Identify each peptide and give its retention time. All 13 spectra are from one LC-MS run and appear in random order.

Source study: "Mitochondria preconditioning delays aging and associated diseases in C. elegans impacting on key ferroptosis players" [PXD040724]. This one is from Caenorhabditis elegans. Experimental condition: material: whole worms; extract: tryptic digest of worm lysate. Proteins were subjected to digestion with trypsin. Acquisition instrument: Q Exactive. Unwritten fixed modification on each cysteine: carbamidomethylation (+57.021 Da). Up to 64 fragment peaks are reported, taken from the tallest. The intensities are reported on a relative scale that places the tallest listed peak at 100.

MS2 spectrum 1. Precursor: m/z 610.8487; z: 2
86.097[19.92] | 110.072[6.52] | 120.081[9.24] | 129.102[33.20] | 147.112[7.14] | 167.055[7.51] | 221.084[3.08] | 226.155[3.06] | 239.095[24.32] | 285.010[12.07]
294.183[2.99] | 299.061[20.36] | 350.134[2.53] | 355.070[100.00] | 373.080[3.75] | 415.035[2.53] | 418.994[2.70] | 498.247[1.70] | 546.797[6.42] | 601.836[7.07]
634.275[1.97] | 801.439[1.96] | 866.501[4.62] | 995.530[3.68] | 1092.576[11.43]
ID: KPEALLTSSFK
Certainty: 0.99
Alternative assignments: n/a
Interpreted peaks:
y(1)-H2O	129.102
imm(L/I)	86.097
y(10)	1092.576
imm(F)	120.081
y(1)	147.112
precursor-H2O++	601.836
y(10)++	546.797
y(8)	866.501
y(9)	995.530
b(2)	226.155
y(2)	294.183
Recorded at 56.0 min

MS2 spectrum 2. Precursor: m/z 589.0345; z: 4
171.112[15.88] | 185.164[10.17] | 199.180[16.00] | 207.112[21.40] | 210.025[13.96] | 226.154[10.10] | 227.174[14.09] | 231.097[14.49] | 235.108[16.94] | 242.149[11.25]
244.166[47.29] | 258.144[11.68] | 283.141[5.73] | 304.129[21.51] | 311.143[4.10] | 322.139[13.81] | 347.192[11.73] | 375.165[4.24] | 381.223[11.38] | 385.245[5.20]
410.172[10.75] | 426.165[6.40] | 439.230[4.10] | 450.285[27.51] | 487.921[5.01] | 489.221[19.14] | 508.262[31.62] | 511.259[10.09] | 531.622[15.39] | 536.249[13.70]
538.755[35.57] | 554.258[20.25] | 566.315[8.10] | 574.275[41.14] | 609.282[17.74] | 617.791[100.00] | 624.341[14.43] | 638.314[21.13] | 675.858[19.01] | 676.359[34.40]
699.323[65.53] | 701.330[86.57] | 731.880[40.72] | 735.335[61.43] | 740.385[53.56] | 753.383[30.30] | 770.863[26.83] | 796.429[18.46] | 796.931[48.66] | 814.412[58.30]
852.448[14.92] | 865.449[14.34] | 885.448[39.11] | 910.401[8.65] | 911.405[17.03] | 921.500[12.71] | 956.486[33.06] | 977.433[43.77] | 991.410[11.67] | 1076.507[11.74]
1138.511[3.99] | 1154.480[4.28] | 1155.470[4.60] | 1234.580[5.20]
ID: KYFDFLAAYSAVNQGHCHPK
Certainty: 0.99
Alternative assignments: n/a
Interpreted peaks:
y(11)++	617.791
b(5)	701.330
y(12)++	699.323
y(6)	735.335
b(6)	814.412
y(2)	244.166
y(8)	977.433
y(10)++	574.275
b(7)	885.448
y(9)++	538.755
b(8)	956.486
internal AYS-H2O	304.129
internal AY-CO	207.112
b(4)	554.258
y(8)++	489.221
y(11)-NH3++	609.282
internal AY	235.108
internal AV	171.112
internal AYS	322.139
b(4)-H2O	536.249
y(9)	1076.507
internal SAV	258.144
y(3)	381.223
internal FDF	410.172
y(2)-H2O	226.154
internal YFD	426.165
y(11)	1234.580
b(3)	439.230
Likely also present: RFGFEEGSVELYAEK/3 at m/z 587.62, with y(3) 347.192, b(4) 508.262, b(8) 910.401, b(10) 1138.511
Recorded at 94.0 min

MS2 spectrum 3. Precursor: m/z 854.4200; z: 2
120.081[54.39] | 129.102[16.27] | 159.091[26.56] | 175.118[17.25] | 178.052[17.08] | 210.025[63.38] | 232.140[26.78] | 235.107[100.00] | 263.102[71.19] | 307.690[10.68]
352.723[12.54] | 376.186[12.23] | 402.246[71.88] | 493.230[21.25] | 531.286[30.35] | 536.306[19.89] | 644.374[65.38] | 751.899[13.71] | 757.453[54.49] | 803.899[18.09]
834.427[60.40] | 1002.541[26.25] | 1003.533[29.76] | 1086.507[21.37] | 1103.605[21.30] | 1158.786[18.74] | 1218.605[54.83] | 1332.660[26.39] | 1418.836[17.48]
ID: DFLNDTNMLLEGIGR
Certainty: 0.99
Alternative assignments: n/a
Interpreted peaks:
a(2)	235.107
y(4)	402.246
b(2)	263.102
y(6)	644.374
y(11)	1218.605
y(7)	757.453
imm(F)	120.081
y(5)	531.286
y(2)	232.140
y(12)	1332.660
y(9)	1002.541
y(10)	1103.605
y(1)	175.118
b(3)	376.186
Recorded at 172.2 min

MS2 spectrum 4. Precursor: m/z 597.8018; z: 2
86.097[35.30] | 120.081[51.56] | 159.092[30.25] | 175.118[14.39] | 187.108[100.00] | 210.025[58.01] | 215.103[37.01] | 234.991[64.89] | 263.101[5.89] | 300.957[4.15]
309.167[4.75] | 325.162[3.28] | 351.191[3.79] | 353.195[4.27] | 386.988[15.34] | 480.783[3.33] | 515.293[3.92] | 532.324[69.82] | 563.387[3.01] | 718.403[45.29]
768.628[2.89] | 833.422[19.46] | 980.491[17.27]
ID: DVFDWPFIR
Certainty: 0.99
Alternative assignments: n/a
Interpreted peaks:
a(2)	187.108
y(4)	532.324
imm(F)	120.081
y(5)	718.403
b(2)	215.103
imm(L/I)	86.097
imm(W)	159.092
y(6)	833.422
y(7)	980.491
y(1)	175.118
internal FD	263.101
y(4)-NH3	515.293
y(5)-NH3++	351.191
Recorded at 168.1 min

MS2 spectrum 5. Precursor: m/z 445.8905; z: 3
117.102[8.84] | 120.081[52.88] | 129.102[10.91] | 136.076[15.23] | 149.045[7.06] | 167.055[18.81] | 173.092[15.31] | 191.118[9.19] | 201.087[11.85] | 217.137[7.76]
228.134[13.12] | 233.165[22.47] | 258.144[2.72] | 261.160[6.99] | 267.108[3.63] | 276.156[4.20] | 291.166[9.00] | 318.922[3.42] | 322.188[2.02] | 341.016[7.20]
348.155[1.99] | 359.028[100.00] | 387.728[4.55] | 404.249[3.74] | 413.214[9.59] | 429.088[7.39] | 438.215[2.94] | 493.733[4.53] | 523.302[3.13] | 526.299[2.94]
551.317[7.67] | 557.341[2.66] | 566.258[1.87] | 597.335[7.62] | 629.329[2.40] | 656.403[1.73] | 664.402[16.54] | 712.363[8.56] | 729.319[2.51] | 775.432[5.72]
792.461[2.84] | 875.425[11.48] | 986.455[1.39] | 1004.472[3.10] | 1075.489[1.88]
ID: LFAEYDALHEK
Certainty: 0.99
Alternative assignments: n/a
Interpreted peaks:
imm(F)	120.081
a(2)	233.165
imm(Y)	136.076
y(7)	875.425
y(1)-H2O	129.102
y(3)	413.214
y(6)	712.363
y(5)	597.335
b(2)	261.160
y(8)-H2O++	493.733
y(2)	276.156
y(8)	1004.472
y(7)++	438.215
y(4)	526.299
y(2)-H2O	258.144
internal ALH	322.188
internal FAE	348.155
y(8)-H2O	986.455
Likely also present: VQIFLSGK/2 at m/z 446.27, with b(2) 228.134, y(3) 291.166, y(4) 404.249, y(5) 551.317, y(6) 664.402, y(7) 792.461
Recorded at 69.4 min

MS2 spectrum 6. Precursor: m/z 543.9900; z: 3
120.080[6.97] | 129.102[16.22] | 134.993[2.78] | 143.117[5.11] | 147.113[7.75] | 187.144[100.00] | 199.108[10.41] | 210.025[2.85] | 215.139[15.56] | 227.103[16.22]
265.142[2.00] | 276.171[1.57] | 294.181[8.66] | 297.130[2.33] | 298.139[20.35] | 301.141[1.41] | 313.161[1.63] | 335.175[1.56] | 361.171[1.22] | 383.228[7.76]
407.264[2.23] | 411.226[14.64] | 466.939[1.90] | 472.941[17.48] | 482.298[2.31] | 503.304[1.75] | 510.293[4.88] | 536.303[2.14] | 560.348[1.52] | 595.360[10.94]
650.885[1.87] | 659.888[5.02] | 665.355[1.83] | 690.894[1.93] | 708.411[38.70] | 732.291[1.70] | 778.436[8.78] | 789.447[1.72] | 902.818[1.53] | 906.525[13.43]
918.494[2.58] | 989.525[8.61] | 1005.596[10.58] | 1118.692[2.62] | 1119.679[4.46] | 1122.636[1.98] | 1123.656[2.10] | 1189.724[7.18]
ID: TIPEALVKLEELFK
Certainty: 0.99
Alternative assignments: n/a
Interpreted peaks:
a(2)	187.144
y(12)++	708.411
internal PEA	298.139
y(1)-H2O	129.102
internal PE	227.103
b(2)	215.139
internal IPEA	411.226
y(7)	906.525
y(10)++	595.360
y(8)	1005.596
internal PE-CO	199.108
y(6)	778.436
y(2)	294.181
y(1)	147.113
y(10)	1189.724
imm(F)	120.080
y(11)++	659.888
internal PEALV	510.293
y(9)	1118.692
y(3)	407.264
y(4)	536.303
y(11)-H2O++	650.885
y(5)	665.355
y(8)++	503.304
y(2)-H2O	276.171
Recorded at 168.4 min

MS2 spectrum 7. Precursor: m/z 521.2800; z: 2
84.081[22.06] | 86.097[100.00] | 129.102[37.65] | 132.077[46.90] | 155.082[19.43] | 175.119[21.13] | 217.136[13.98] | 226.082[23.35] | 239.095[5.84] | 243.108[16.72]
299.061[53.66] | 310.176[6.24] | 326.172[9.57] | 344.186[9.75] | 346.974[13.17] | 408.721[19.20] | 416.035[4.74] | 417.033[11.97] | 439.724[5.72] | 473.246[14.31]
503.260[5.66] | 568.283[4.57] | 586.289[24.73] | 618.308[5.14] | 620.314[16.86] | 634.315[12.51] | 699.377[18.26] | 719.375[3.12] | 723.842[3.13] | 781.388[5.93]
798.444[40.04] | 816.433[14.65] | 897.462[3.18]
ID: GPAPVFPNSR
Certainty: 0.99
Alternative assignments: n/a
Interpreted peaks:
y(1)	175.119
b(2)	155.082
y(7)++	408.721
y(5)	620.314
y(7)	816.433
y(4)	473.246
y(6)	719.375
Recorded at 50.0 min

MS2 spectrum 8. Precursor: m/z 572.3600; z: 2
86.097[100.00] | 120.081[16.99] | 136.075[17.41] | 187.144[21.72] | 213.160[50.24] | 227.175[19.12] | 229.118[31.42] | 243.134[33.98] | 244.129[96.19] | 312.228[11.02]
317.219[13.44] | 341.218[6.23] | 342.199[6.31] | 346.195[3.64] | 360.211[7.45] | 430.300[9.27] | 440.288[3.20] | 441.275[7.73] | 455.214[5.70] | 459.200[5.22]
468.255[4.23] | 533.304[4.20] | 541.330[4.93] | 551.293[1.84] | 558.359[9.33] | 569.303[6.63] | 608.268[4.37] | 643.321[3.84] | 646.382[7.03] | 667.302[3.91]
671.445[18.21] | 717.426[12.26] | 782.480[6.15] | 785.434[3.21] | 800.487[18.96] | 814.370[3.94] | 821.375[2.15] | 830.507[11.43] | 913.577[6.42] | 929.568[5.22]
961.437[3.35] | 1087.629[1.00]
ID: TLVIALSTVAR
Certainty: 0.99
Alternative assignments: n/a
Interpreted peaks:
imm(L/I)	86.097
a(2)	187.144
y(7)	717.426
y(8)	830.507
y(6)	646.382
y(9)	929.568
y(5)	533.304
Recorded at 104.2 min

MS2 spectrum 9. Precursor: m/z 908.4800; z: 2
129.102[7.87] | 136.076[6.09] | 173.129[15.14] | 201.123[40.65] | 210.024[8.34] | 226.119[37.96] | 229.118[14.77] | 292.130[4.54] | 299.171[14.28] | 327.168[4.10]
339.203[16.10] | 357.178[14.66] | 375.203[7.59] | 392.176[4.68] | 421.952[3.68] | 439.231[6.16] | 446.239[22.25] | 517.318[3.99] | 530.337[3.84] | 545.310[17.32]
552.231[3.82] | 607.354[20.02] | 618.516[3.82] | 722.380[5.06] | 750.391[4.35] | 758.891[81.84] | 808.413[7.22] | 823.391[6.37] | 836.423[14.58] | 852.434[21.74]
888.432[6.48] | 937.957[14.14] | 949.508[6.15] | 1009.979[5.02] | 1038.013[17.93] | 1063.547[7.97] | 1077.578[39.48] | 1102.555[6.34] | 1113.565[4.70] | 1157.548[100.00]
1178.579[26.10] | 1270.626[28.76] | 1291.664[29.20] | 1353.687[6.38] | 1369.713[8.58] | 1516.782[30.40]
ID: SIVPQIDNLNDGYVLR
Certainty: 0.99
Alternative assignments: n/a
Interpreted peaks:
y(13)++	758.891
b(2)	201.123
internal PQ	226.119
y(13)	1516.782
y(11)	1291.664
y(10)	1178.579
y(5)	607.354
internal PQI	339.203
a(2)	173.129
internal ID	229.118
internal QID	357.178
y(7)	836.423
y(9)	1063.547
y(14)++	808.413
y(8)	949.508
imm(Y)	136.076
y(6)	722.380
Recorded at 130.0 min

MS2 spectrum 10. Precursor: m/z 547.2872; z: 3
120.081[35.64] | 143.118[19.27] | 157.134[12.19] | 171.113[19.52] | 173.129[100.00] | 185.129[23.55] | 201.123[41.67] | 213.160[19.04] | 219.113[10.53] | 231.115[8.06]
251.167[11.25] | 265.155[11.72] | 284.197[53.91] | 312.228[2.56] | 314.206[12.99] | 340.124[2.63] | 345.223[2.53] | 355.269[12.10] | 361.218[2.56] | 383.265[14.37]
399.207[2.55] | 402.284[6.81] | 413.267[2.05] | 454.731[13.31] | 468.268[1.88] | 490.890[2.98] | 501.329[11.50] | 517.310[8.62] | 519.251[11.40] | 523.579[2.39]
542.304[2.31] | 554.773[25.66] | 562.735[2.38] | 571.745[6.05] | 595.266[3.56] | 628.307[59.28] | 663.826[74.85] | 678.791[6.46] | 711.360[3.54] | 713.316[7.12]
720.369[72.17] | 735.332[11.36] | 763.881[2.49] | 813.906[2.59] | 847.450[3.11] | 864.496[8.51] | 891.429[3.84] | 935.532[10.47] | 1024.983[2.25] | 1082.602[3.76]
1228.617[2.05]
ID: SLLAFAEYEDLRGR
Certainty: 0.99
Alternative assignments: n/a
Interpreted peaks:
a(2)	173.129
y(11)++	663.826
y(12)++	720.369
y(10)++	628.307
b(2)	201.123
imm(F)	120.081
y(9)++	554.773
internal LA	185.129
y(7)++	454.731
b(3)	314.206
internal LA-CO	157.134
y(4)	501.329
y(8)++	519.251
y(4)++	251.167
internal AF	219.113
y(7)-NH3	891.429
y(12)-H2O++	711.360
Recorded at 112.8 min

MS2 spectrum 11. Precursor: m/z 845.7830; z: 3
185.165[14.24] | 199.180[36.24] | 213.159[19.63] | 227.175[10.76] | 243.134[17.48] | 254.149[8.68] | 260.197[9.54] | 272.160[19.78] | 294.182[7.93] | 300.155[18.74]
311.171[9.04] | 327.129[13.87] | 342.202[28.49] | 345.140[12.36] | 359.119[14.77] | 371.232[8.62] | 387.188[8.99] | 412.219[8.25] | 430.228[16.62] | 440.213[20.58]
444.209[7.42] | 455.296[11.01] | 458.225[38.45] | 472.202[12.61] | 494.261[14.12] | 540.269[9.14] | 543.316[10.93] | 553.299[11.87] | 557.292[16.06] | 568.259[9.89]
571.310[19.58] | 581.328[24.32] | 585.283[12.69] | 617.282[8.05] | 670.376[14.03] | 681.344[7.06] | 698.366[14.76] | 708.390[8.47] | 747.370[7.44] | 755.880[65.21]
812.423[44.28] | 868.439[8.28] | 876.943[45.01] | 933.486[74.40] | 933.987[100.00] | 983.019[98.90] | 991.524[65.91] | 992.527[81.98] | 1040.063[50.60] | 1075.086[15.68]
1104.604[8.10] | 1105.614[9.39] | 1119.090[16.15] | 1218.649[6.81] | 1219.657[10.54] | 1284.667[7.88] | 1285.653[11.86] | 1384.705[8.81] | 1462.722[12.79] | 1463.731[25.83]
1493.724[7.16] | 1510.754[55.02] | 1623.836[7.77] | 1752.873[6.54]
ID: LGESAIVIELPEGEVRFDGYTIK
Certainty: 0.98
Alternative assignments: n/a
Interpreted peaks:
y(16)++ 13C	933.987
y(17)++	983.019
y(16)++	933.486
y(13)++	755.880
y(13)	1510.754
y(15)++	876.943
y(14)++	812.423
b(5)	458.225
y(5)	581.328
b(5)-H2O	440.213
a(3)	272.160
internal IV	213.159
b(6)	571.310
b(3)	300.155
internal IE	243.134
a(5)	430.228
y(19)++	1075.086
internal IV-CO	185.165
b(7)	670.376
internal GESA	345.140
b(6)-H2O	553.299
a(6)	543.316
y(2)	260.197
b(4)	387.188
internal SAIV	371.232
y(11)	1284.667
y(14)	1623.836
y(13)-NH3++	747.370
y(13)-NH3	1493.724
y(15)	1752.873
Likely also present: LIDENLPWTIAEFK/2 at m/z 844.95, with b(2) 227.175, y(2) 294.182, b(3) 342.202, y(4) 494.261, b(5) 585.283, y(6) 708.390, y(8) 991.524, y(9) 1104.604, y(10) 1218.649, y(12) 1462.722
Recorded at 155.1 min

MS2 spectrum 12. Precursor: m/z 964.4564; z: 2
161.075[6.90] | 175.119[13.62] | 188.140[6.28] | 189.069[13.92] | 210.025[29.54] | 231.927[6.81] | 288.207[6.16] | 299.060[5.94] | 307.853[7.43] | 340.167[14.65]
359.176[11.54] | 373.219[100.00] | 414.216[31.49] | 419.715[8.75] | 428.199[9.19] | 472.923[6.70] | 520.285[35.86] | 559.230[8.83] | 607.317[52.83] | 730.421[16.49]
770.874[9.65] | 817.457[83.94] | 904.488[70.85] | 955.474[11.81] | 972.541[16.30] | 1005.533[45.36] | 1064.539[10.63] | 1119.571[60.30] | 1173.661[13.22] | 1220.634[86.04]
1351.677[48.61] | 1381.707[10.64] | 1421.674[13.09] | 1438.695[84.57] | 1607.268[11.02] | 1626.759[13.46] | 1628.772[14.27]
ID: GMLGMSMTNTSPISFPTR
Certainty: 0.99
Alternative assignments: n/a
Interpreted peaks:
y(3)	373.219
y(11)	1220.634
y(13)	1438.695
y(7)	817.457
y(8)	904.488
y(10)	1119.571
y(5)	607.317
y(12)	1351.677
y(9)	1005.533
y(4)	520.285
b(2)	189.069
y(1)	175.119
y(15)	1626.759
y(13)-NH3	1421.674
b(4)	359.176
b(6)-H2O	559.230
a(2)	161.075
Recorded at 134.5 min

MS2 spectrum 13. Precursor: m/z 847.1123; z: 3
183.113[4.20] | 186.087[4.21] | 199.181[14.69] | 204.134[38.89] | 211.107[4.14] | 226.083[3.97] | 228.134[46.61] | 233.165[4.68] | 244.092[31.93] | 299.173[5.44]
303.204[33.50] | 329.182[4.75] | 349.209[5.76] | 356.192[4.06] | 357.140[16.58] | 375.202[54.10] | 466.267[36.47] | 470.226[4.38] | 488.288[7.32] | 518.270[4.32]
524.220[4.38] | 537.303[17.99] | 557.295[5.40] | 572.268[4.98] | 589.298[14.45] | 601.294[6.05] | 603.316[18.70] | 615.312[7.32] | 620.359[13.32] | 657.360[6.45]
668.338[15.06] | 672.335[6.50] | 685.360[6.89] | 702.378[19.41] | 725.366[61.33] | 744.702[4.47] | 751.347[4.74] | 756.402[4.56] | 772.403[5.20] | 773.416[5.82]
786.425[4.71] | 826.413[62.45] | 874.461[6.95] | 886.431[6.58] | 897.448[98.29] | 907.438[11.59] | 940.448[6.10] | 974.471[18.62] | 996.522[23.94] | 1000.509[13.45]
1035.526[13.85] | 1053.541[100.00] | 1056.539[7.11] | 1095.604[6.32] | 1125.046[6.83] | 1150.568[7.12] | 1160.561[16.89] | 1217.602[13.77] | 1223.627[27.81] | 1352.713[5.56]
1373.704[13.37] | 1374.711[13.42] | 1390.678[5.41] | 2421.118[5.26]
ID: LNFIDVATGSLGQGLGVATGMAYVGK
Certainty: 0.99
Alternative assignments: n/a
Interpreted peaks:
y(11)	1053.541
y(9)	897.448
y(8)	826.413
y(7)	725.366
b(3)	375.202
b(2)	228.134
y(2)	204.134
y(4)	466.267
y(3)	303.204
y(13)	1223.627
y(10)	996.522
b(6)	702.378
b(5)	603.316
y(5)	537.303
y(6)	668.338
y(11)-H2O	1035.526
b(10)-H2O	1000.509
b(14) 13C	1374.711
b(14)	1373.704
b(4)	488.288
b(8)	874.461
b(6)-NH3	685.360
b(7)	773.416
internal LGQ	299.173
internal VATG	329.182
b(7)-NH3	756.402
y(11)-H2O++	518.270
internal GQ	186.087
b(2)-NH3	211.107
internal LGQG	356.192
Recorded at 188.0 min